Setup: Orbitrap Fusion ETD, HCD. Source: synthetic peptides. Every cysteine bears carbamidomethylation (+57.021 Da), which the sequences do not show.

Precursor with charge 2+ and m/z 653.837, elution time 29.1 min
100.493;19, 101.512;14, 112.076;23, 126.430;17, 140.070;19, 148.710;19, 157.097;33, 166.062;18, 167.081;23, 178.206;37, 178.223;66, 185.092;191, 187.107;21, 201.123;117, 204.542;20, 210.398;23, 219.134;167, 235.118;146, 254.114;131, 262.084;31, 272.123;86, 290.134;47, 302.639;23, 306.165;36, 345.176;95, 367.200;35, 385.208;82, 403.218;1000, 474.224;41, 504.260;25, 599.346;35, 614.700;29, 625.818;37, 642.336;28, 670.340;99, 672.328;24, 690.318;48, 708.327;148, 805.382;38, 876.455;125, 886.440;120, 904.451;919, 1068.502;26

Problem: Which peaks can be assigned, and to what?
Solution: 219.134 y2 +SI, 306.165 y3 +S, 403.218 y4 +P, 235.118 b2 +PH, 708.327 b7, 805.382 b8 +P, 904.451 b9 +V, 201.123 y2-H2O, 385.208 y4-H2O, 690.318 b7-H2O, 886.440 b9-H2O, 876.455 a9, 157.097 internal-PS-CO, 167.081 internal-PS-H2O, 185.092 internal-PS, 254.114 internal-PSS-H2O, 272.123 internal-PSS, 290.134 internal-TST

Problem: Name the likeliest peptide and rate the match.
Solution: PHPSTSTPVPSSI - 99%

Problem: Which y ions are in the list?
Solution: y2, y3 and y4.

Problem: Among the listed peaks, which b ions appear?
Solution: b2, b7, b8 and b9.

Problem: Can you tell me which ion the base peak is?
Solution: Identity of m/z 403.218: y4 - the last 4 residues (PSSI), charge 1+.

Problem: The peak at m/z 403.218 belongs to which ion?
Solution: That peak, m/z 403.218, is y4: the last 4 residues (PSSI), charge 1+.